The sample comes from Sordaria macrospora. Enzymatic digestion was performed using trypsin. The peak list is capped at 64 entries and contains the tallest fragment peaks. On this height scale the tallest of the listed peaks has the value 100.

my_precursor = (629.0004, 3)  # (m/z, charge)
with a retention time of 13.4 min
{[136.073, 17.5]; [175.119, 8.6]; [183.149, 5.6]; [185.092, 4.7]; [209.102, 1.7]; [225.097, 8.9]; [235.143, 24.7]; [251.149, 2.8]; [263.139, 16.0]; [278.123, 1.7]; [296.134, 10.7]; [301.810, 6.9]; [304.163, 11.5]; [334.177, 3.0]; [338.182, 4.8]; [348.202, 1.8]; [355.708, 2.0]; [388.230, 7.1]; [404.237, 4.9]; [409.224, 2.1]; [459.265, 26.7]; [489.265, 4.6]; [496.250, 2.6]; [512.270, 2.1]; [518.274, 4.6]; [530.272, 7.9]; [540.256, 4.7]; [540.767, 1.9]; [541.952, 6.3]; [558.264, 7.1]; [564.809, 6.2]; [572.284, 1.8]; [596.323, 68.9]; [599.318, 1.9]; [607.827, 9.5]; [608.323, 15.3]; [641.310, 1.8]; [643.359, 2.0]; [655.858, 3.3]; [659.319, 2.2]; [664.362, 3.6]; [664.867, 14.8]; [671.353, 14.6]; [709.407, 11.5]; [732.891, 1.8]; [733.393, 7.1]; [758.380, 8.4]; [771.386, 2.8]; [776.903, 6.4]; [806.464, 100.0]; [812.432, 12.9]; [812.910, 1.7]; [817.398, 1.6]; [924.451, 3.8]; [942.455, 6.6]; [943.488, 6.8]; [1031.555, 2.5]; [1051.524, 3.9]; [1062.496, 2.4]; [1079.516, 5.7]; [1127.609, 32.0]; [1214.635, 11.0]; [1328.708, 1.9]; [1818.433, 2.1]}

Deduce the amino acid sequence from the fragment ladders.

Precursor m/z = 629.0004, charge = 3+, neutral mass = 1883.979 Da.

Reading the y ions from the C-terminus, with water plus a proton (19.018) as the start:
y1 175.119: +156.101 = R
y 388.230: +213.111 = a mass that would fit G + R, or N + V
y 459.265: +71.035 = A
y 596.323: +137.058 = H
y 709.407: +113.084 = L/I
y 806.464: +97.057 = P
y 1127.609: +321.145 = an unread stretch
y 1214.635: +87.026 = S
How far from the last y ion to MH+? 670.35 = an unread stretch

b series (read from the N-terminus; start 1.007, a proton):
b2 263.139: +262.132 = a mass that would fit V + Y
b3 334.177: +71.038 = A
b5 558.264: +224.087 = a mass that would fit H + S
b6 671.353: +113.089 = L/I
b7 758.380: +87.027 = S
b9 942.455: +184.075 = a mass that would fit P + S
b10 1079.516: +137.061 = H

These steps get as far as [262.132 Da]A[224.087 Da]LS[184.075 Da]HPLHA[213.111 Da]R, leaving the gaps open. Mass does not tell L from I, so L stands for either.

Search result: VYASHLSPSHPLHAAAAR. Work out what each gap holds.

VY weighs 262.132, for the gap of 262.132.
SH weighs 224.091, for the gap of 224.087.
PS weighs 184.085, for the gap of 184.075.
AAA weighs 213.111, for the gap of 213.111.
The whole peptide comes to 1883.975 Da, against 1883.979 measured.

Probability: 99%
Fragment matches: 175.119 is y1; 388.230 is y4; 459.265 is y5; 596.323 is y6; 709.407 is y7; 806.464 is y8; 1127.609 is y11; 1214.635 is y12; 607.827 is y12^2+; 664.362 is y13^2+; 732.891 is y14^2+; 263.139 is b2; 334.177 is b3; 558.264 is b5; 671.353 is b6; 758.380 is b7; 942.455 is b9; 1079.516 is b10; 599.318 is y12-NH3^2+; 655.858 is y13-NH3^2+; 540.256 is b5-H2O; 924.451 is b9-H2O; 235.143 is a2; 530.272 is a5; 643.359 is a6; 1051.524 is a10; 185.092 is internal-SP; 209.102 is internal-HA; 225.097 is internal-SH; 251.149 is internal-HL; 278.123 is internal-ASH-H2O; 296.134 is internal-ASH; 338.182 is internal-SHL; 348.202 is internal-HPL; 136.073 is imm Y